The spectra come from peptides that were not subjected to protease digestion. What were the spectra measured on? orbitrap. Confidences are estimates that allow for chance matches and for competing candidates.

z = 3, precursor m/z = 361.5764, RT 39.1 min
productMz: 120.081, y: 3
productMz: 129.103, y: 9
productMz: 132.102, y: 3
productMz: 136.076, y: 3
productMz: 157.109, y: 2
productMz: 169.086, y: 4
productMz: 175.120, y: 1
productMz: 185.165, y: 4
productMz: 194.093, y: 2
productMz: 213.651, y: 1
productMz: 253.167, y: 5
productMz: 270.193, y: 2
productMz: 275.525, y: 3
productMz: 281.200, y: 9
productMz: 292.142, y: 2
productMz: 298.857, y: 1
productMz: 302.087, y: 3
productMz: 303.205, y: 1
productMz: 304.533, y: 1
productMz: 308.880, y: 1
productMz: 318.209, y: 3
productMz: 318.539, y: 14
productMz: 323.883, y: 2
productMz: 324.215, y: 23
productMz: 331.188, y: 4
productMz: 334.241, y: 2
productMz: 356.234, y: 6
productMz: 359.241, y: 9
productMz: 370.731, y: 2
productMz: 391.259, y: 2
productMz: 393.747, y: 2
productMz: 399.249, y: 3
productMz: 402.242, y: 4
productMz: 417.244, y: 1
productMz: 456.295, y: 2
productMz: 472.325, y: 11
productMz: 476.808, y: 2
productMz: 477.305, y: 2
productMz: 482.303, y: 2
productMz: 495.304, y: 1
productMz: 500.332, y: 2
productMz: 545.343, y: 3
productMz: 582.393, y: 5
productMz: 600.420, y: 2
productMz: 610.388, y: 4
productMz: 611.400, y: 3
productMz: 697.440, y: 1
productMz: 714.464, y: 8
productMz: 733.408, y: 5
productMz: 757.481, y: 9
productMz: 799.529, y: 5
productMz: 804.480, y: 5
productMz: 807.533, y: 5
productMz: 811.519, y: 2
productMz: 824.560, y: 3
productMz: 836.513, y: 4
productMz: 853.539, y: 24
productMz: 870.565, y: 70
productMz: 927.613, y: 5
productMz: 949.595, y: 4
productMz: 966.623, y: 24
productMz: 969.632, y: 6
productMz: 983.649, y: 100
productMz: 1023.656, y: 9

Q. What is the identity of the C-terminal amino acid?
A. L/I, leucine or isoleucine.

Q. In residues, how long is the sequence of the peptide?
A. It contains 9 residues.

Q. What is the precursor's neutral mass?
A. 1081.707 Da, i.e. (m/z − 1.00728) × 3.

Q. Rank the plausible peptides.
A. VIRNKIRAI (99%)

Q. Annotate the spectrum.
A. y1 at 132.102 | a2 at 185.165 | internal IR at 270.193 | y3 at 359.241 | internal RNK at 399.249 | y4 at 472.325 | y5 at 600.420 | b5 at 611.400 | y6-NH3 at 697.440 | y6 at 714.464 | y7-NH3 at 853.539 | y7 at 870.565 | y8-NH3 at 966.623 | y8 at 983.649

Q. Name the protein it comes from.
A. Protein phosphatase 3 catalytic subunit alpha (PPP3CA, Q08209), residues 395 to 403.